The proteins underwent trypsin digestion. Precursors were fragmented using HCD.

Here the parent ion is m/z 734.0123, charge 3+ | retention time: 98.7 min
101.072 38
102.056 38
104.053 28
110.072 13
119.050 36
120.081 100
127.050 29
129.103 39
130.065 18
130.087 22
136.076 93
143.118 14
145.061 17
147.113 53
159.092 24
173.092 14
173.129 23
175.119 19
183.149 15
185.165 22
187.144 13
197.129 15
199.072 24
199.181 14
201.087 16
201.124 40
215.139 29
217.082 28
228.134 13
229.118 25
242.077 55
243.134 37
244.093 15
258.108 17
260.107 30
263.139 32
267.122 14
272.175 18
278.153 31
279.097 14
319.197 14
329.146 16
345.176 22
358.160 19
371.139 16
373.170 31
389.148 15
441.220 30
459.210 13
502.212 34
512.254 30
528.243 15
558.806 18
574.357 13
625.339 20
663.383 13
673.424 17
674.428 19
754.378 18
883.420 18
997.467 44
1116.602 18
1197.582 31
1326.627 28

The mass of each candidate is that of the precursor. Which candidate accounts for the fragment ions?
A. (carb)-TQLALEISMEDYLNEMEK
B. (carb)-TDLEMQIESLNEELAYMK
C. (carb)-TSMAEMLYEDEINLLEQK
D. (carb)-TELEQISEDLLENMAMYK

Which one? B, (carb)-TDLEMQIESLNEELAYMK.

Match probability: 99%
What each peak is: [(101.072, "imm. Q"), (102.056, "imm. E"), (104.053, "imm. M"), (129.103, "y1-H2O"), (130.087, "y1-NH3"), (136.076, "imm. Y"), (145.061, "b1"), (147.113, "y1"), (242.077, "b2-H2O"), (278.153, "y2"), (345.176, "a3"), (358.160, "int. DLE"), (371.139, "int. EMQ-H2O"), (373.170, "b3"), (389.148, "int. EMQ"), (441.220, "y3"), (502.212, "b4"), (512.254, "y4"), (625.339, "y5"), (754.378, "y6"), (883.420, "y7"), (997.467, "y8"), (1197.582, "y10"), (1326.627, "y11")]